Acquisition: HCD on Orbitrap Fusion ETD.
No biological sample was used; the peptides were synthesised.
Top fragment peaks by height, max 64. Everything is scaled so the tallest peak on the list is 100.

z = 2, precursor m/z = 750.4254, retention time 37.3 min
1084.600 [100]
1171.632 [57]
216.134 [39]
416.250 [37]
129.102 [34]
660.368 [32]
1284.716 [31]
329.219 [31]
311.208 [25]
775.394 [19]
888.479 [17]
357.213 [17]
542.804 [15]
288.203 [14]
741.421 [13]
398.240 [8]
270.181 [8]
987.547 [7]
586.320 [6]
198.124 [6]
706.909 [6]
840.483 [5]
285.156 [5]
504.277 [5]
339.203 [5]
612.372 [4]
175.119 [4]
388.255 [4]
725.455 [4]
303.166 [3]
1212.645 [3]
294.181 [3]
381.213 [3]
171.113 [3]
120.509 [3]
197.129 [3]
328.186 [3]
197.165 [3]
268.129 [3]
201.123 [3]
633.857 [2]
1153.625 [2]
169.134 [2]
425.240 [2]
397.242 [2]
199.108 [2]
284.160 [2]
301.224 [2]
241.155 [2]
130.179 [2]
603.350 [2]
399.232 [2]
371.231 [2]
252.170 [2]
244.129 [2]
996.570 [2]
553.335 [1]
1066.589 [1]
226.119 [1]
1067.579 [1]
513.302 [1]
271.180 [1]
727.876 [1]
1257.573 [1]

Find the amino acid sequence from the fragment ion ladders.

Precursor m/z 750.4254, charge 2+, neutral mass 1498.836 Da.

Reading the y ions from the C-terminus, with water plus a proton (19.018) as the start:
y1 175.119: +156.101 = R
y2 288.203: +113.084 = L/I
y4 504.277: +216.074 = a gap that could be D + T, or E + S
y5 603.350: +99.073 = V
y6 660.368: +57.018 = G
y7 775.394: +115.026 = D
y8 888.479: +113.085 = L/I
y9 987.547: +99.068 = V
y10 1084.600: +97.053 = P
y11 1171.632: +87.032 = S
y12 1284.716: +113.084 = L/I
Gap from the last y ion to MH+: 215.13 = a gap that could be K + S

b ions read from the N-terminal end; the starting point is a proton (1.007):
b2 216.134: +215.127 = a gap that could be K + S
b3 329.219: +113.085 = L/I
b4 416.250: +87.031 = S
b5 513.302: +97.052 = P
b6 612.372: +99.070 = V
b7 725.455: +113.083 = L/I
b8 840.483: +115.028 = D
b ion 996.570: +156.087 = a gap that could be R, or G + V
b ion 1212.645: +216.075 = a gap that could be D + T, or E + S
Gap from the last b ion to MH+ - H2O: 269.19 = a gap that could be L/I + R

Partial sequence: [215.127]LSPVLDGV[216.075]LR. L is written for L/I.

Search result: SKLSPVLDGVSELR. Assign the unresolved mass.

The gap of 215.127 is SK, calculated 215.127.
The gap of 216.075 is SE, calculated 216.075.
The whole peptide comes to 1498.836 Da, against 1498.836 measured.

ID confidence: 99%
Annotated peaks: 1084.60 -> y10+; 1171.63 -> y11+; 216.13 -> b2+; 416.25 -> b4+; 660.37 -> y6+; 1284.72 -> y12+; 329.22 -> b3+; 311.21 -> b3-H2O+; 775.39 -> y7+; 888.48 -> y8+; 542.80 -> y10++; 288.20 -> y2+; 741.42 -> p-H2O++; 398.24 -> b4-H2O+; 987.55 -> y9+; 586.32 -> y11++; 198.12 -> b2-H2O+; 706.91 -> y13++; 840.48 -> b8+; 504.28 -> y4+; 612.37 -> b6+; 175.12 -> y1+; 388.26 -> a4+; 725.46 -> b7+; 1212.65 -> b12+; 197.13 -> int(PV); 328.19 -> int(VLD); 201.12 -> int(LS); 633.86 -> y12-H2O++; 1153.63 -> y11-H2O+; 169.13 -> int(PV-CO); 425.24 -> int(PVLD); 397.24 -> int(LSPV); 199.11 -> b2-NH3+; 284.16 -> int(SPV); 301.22 -> a3+; 603.35 -> y5+; 399.23 -> y3-H2O+; 244.13 -> int(GVS); 996.57 -> b10+; 226.12 -> int(GVS-H2O); 1067.58 -> y10-NH3+; 513.30 -> b5+; 271.18 -> y2-NH3+